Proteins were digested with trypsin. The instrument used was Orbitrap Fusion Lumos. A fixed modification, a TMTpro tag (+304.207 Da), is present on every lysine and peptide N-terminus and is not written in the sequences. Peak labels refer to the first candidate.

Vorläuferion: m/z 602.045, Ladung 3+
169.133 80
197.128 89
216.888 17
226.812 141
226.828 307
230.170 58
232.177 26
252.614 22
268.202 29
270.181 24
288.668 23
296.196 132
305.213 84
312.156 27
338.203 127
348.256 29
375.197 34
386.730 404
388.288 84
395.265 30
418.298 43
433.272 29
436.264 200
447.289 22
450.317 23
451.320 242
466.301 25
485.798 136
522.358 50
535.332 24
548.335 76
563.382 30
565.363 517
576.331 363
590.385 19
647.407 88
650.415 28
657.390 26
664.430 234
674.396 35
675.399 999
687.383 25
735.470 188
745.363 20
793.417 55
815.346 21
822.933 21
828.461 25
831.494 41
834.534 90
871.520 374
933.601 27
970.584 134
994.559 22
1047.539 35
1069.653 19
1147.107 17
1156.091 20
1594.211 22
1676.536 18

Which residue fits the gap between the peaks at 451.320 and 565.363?
The gap equals 114.043 and corresponds to asparagine (N), which has a residue mass of 114.043.

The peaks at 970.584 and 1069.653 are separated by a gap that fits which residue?
The interval measures 99.069 and matches valine (V), residue mass 99.068.

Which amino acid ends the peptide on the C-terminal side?
Lysine [K].

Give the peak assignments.
y1 +K: 451.320
y2 +N: 565.363
y3 +V: 664.430
y4 +A: 735.470
y5 +V: 834.534
y6 +V: 933.601
b2 +AA: 447.289
b3 +Q(+0.98): 576.331
b4 +V: 675.399
b6 +PV: 871.520
b7 +V: 970.584
b8 +V: 1069.653
y3-NH3: 647.407
b4-H2O: 657.390
a1: 348.256
a3: 548.335
internal VP-CO: 169.133
internal VP: 197.128
internal VVA: 270.181
internal VPV: 296.196
internal VPVV: 395.265
internal PVVVA: 466.301
intact tag: 305.213

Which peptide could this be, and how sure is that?
AAQ(+0.98)VPVVVAVNK [confident]